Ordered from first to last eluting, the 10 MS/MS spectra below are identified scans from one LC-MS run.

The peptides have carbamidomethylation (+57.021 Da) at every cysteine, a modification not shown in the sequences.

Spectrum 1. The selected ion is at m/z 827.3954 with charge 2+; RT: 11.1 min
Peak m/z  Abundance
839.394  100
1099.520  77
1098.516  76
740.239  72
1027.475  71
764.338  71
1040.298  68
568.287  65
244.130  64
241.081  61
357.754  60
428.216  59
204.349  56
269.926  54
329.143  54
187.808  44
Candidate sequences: {"VAQEQASTGAAATSHPQ": 0.90}
Modified residues: none | Theoretical neutral mass: 1652.7754 Da | Order not shown by the fragments: V1-E4, S7-T8, G9-H15, P16-Q17
Peak assignments:
y2	244.130
y9	839.394
y11	1027.475
y12	1098.516
b4	428.216
internal AQE	329.143
y12 isotope	1099.520

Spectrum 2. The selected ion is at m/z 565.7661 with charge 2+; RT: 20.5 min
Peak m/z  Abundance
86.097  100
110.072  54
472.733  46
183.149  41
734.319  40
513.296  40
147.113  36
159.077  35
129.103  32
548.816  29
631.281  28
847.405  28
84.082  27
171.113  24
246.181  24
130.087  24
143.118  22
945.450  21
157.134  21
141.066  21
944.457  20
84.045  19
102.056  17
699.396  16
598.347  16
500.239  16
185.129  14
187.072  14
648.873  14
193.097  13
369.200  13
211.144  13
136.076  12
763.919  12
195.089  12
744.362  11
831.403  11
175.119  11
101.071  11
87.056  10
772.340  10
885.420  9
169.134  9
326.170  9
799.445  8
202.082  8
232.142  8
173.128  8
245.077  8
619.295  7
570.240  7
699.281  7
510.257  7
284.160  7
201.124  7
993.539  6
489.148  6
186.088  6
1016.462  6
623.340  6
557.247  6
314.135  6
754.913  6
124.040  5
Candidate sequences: {"GEPLDEDEVK": 0.99}
Modified residues: none | Theoretical neutral mass: 1129.5139 Da | Order not shown by the fragments: G1-E2, E6-E8
Peak assignments:
y1	147.113
y2	246.181
y5	619.295
y6	734.319
y7	847.405
y8	944.457
y8^2+	472.733
b2	187.072
y1-H2O	129.103
y1-NH3	130.087
a2	159.077
p-NH3^2+	557.247
internal PLD	326.170
internal DEDE	489.148
internal PLDED	570.240
internal PLDEDE	699.281
Imm-E-H2O	84.045
Imm-K-NH3	84.082
Imm-L/I	86.097
Imm-E	102.056
Looks chimeric with: LANSLMMHGR (2+), giving y1 175.119, b2 185.129, y2 232.142, y3 369.200, y4 500.239, y5 631.281, y6 744.362, y7 831.403

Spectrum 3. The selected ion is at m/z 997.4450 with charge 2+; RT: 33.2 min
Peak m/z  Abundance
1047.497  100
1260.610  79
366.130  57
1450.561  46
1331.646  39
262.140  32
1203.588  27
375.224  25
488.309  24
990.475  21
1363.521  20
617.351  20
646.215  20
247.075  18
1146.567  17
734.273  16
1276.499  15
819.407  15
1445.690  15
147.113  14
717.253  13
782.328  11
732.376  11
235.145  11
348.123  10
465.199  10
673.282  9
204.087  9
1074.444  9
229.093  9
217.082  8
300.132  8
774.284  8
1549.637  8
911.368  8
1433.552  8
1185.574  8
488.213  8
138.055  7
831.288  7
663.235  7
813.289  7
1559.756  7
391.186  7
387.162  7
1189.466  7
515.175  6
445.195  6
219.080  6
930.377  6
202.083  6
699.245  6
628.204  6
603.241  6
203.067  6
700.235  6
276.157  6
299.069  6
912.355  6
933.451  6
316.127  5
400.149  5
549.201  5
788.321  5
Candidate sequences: {"MDTSNNAGGVGGNSDELLDK": 0.99}
Modified residues: none | Theoretical neutral mass: 1992.8695 Da | Order not shown by the fragments: M1-D2, S4-N5
Peak assignments:
y1	147.113
y2	262.140
y3	375.224
y4	488.309
y5	617.351
y6	732.376
y7	819.407
y8	933.451
y9	990.475
y10	1047.497
y11	1146.567
y12	1203.588
y13	1260.610
y14	1331.646
y15	1445.690
b2	247.075
b3	348.123
b5	549.201
b6	663.235
b7	734.273
y12-H2O	1185.574
b6-NH3	646.215
b7-NH3	717.253
b9-NH3	831.288
a2	219.080
internal SN	202.083
internal SD	203.067
internal DT	217.082
internal NN	229.093
internal NNA	300.132
internal SNN	316.127
internal SNNA	387.162
internal SDEL	445.195

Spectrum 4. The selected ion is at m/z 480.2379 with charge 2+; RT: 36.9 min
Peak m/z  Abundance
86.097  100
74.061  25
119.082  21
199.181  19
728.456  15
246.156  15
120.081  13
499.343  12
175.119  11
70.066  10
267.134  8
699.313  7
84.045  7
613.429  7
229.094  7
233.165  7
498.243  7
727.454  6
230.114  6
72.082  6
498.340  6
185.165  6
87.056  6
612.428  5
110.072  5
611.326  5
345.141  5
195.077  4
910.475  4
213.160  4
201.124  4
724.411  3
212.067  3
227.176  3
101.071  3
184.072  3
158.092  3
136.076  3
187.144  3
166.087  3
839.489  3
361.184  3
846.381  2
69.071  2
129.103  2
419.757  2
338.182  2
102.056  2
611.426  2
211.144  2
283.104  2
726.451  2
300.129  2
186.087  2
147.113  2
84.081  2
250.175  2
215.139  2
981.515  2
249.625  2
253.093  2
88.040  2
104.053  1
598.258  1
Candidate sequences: {"IFTMEYR": 0.98}
Modified residues: none | Theoretical neutral mass: 958.4582 Da | Order not shown by the fragments: T3-E5
Peak assignments:
y1	175.119
y2	338.182
y5	699.313
y6	846.381
y1-NH3	158.092
a2	233.165
Imm-T	74.061
Imm-E-H2O	84.045
Imm-L/I	86.097
Imm-E	102.056
Imm-M	104.053
Imm-F	120.081
Imm-Y	136.076

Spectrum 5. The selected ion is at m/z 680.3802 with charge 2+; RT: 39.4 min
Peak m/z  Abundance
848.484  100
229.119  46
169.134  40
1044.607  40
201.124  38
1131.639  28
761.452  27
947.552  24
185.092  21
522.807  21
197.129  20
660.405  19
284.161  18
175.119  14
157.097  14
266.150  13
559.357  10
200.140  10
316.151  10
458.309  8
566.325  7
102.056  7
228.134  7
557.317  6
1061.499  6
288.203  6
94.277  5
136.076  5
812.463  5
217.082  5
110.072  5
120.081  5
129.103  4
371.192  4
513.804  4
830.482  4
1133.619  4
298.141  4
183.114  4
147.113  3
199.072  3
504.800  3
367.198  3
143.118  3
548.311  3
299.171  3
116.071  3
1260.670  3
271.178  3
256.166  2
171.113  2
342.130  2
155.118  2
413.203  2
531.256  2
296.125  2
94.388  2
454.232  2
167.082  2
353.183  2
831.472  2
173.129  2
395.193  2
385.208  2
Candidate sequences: {"VESPVSTTTGILR": 0.99}
Modified residues: none | Theoretical neutral mass: 1358.7405 Da | Order not shown by the fragments: G10-I11
Peak assignments:
y1	175.119
y2	288.203
y4	458.309
y5	559.357
y6	660.405
y7	761.452
y8	848.484
y9	947.552
y10	1044.607
y10^2+	522.807
y11	1131.639
y11^2+	566.325
y12	1260.670
b2	229.119
b3	316.151
b4	413.203
y2-NH3	271.178
y8-H2O	830.482
y10-H2O^2+	513.804
y11-H2O^2+	557.317
b3-H2O	298.141
b4-H2O	395.193
a2	201.124
a4	385.208
internal GI-CO	143.118
internal SP-CO	157.097
internal SP-H2O	167.082
internal PV-CO	169.134
internal GI	171.113
internal SP	185.092
internal PV	197.129
internal ES-H2O	199.072
internal ES	217.082
internal SPV-H2O	266.150
internal SPV	284.161
internal SPVS	371.192
Imm-E	102.056

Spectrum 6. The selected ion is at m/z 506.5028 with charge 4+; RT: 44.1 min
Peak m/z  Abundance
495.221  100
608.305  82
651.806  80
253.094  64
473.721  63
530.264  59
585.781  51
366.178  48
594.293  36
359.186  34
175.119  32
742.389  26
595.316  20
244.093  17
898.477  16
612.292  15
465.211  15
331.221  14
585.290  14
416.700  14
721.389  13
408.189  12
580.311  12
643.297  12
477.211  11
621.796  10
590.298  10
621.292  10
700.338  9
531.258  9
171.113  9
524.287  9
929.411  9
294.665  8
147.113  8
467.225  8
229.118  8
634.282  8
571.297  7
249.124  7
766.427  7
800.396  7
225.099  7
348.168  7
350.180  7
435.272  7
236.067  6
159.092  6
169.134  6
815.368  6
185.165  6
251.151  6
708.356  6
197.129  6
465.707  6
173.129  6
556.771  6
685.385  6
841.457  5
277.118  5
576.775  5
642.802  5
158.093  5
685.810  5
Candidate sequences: {"DHLELIDQLNDEQERR": 0.99}
Modified residues: none | Theoretical neutral mass: 2021.9766 Da | Order not shown by the fragments: D1-H2, Q13-E14
Peak assignments:
y1	175.119
y2	331.221
y4^2+	294.665
y5^2+	359.186
y6^2+	416.700
y7^2+	473.721
y8^2+	530.264
y9^2+	594.293
y10^2+	651.806
b2	253.094
b3	366.178
b4	495.221
b5	608.305
b6	721.389
y1-NH3	158.093
y4-NH3	571.297
y5-NH3	700.338
y5-H2O^2+	350.180
y6-NH3	815.368
y6-NH3^2+	408.189
y7-NH3	929.411
y7-NH3^2+	465.211
y9-H2O^2+	585.290
y9-NH3^2+	585.781
y10-H2O^2+	642.802
y10-NH3^2+	643.297
b3-H2O	348.168
b4-H2O	477.211
b5-H2O	590.298
a2	225.099
a4	467.225
a5	580.311
internal ID	229.118
internal DQ	244.093
internal HL	251.151

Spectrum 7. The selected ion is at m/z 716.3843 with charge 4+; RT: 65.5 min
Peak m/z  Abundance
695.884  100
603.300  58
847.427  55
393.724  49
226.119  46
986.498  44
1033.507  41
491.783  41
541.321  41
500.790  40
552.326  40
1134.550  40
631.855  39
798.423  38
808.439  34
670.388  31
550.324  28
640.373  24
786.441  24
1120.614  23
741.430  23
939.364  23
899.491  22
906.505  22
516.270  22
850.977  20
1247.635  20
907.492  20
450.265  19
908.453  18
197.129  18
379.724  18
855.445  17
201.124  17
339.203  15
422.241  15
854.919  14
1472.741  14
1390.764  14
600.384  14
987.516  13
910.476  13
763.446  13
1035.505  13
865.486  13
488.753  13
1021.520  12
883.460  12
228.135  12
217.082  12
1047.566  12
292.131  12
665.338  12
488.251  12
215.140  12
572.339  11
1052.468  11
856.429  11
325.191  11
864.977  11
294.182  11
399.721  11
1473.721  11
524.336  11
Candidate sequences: {"NRPIAPHLTVYQPQLTWMLSGFHR": 0.99}
Modified residues: none | Theoretical neutral mass: 2861.4912 Da | Order not shown by the fragments: N1-A5, P13-Q14, M18-L19, G21-R24
Peak assignments:
y4	516.270
y5	603.300
y7	847.427
y8	1033.507
y9	1134.550
y10	1247.635
y12	1472.741
b5	552.326
b6^2+	325.191
b7	786.441
b7^2+	393.724
b8^2+	450.265
b9^2+	500.790
b10^2+	550.324
b11^2+	631.855
b12	1390.764
b12^2+	695.884
b14^2+	808.439
b15^2+	864.977
b9-H2O^2+	491.783
b10-H2O^2+	541.321
b16-H2O^2+	906.505
internal LT-H2O	197.129
internal TV	201.124
internal LT	215.140
internal QP	226.119
internal YQ	292.131
internal PQL	339.203
internal VYQP	488.251
b15^2+ isotope	865.486

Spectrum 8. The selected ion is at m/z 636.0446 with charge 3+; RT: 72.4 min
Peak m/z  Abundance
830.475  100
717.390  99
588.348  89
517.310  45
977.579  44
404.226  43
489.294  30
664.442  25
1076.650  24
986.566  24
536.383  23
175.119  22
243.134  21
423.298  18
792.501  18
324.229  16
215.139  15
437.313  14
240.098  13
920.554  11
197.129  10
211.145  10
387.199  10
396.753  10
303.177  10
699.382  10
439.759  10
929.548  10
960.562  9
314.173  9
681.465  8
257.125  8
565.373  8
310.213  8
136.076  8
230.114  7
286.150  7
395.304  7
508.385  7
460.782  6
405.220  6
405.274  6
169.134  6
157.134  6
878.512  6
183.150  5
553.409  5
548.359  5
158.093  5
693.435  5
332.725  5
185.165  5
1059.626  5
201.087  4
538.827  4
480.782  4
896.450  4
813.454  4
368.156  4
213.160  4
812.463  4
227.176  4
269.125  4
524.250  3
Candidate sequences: {"VPLLLQQQGVLEAITQR": 0.95}
Modified residues: none | Theoretical neutral mass: 1905.1047 Da | Order not shown by the fragments: V1-P2
Peak assignments:
y1	175.119
y2	303.177
y3	404.226
y4	517.310
y5	588.348
y6	717.390
y7	830.475
y8	929.548
y9	986.566
b2	197.129
b3	310.213
b4	423.298
b5	536.383
b6	664.442
b7	792.501
b8	920.554
b9	977.579
b10	1076.650
y1-NH3	158.093
y2-NH3	286.150
y3-NH3	387.199
y6-H2O	699.382
y7-H2O	812.463
y7-NH3	813.454
b9-NH3	960.562
b10-NH3	1059.626
a2	169.134
a4	395.304
a5	508.385
internal PL-CO	183.150
internal VL-CO	185.165
internal EA	201.087
internal PL	211.145
internal VL	213.160
internal IT	215.139
internal LL	227.176
internal TQ	230.114
internal LE	243.134
internal QQ	257.125
internal LEA	314.173
internal PLL	324.229
internal PLLL	437.313
internal PLLLQ	565.373
internal PLLLQQ	693.435

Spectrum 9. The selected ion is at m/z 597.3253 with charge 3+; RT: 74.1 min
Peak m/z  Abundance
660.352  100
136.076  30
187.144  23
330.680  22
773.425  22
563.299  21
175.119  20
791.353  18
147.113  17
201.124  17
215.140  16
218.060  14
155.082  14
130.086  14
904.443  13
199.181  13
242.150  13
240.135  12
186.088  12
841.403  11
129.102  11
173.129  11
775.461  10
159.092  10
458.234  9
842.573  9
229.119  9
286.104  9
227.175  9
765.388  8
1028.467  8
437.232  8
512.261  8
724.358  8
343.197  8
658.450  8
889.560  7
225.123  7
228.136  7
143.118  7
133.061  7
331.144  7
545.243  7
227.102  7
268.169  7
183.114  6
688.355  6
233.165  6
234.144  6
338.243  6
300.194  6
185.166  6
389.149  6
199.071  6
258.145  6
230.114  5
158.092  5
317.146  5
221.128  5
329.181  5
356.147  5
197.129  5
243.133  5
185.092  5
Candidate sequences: {"IFDGETQLLLPGIMSR": 0.90}
Modified residues: none | Theoretical neutral mass: 1788.9444 Da | Order not shown by the fragments: I1-Q7, G12-S15
Peak assignments:
y1	175.119
y5	563.299
y6	660.352
y6^2+	330.680
b7	791.353
b8	904.443
y1-NH3	158.092
a2	233.165
internal TQL	343.197
Looks chimeric with: GCIVDANMSALSLVIVK (3+), giving y1 147.113, b2 218.060, b3 331.144, b5 545.243, y6 658.450, y8 842.573

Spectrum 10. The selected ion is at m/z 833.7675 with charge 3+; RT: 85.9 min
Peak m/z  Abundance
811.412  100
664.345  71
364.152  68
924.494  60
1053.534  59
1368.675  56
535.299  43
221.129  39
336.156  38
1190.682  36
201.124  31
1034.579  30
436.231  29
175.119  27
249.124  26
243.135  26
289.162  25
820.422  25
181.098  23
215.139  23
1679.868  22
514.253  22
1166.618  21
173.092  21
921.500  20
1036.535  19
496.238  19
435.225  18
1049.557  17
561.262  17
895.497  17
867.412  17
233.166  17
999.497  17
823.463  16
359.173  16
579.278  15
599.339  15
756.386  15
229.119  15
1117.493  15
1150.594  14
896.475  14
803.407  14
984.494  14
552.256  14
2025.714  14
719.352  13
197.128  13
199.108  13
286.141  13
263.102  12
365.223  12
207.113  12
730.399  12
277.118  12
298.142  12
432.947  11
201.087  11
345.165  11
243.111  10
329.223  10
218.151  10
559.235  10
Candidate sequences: {"TAYVSGLQPTISDIELFEVFNR": 0.99}
Modified residues: none | Theoretical neutral mass: 2498.2693 Da | Order not shown by the fragments: T1-A2, S5-G6, L7-Q8, P9-I11, S12-D13
Peak assignments:
y1	175.119
y2	289.162
y3	436.231
y4	535.299
y5	664.345
y6	811.412
y7	924.494
y8	1053.534
y9	1166.618
y11	1368.675
y14	1679.868
b2	173.092
b3	336.156
b4	435.225
b6	579.278
b8	820.422
internal PT-H2O	181.098
internal TI-H2O	197.128
internal PT	199.108
internal IS	201.124
internal TI	215.139
internal DI	229.119
internal IE	243.135
internal FE-CO	249.124
internal FE	277.118
internal PTISD	514.253

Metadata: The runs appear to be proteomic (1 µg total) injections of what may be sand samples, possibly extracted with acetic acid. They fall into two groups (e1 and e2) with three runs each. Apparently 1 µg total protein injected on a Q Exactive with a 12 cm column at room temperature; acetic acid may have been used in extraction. Proteolysis: trypsin. Note that fragmentation was by HCD.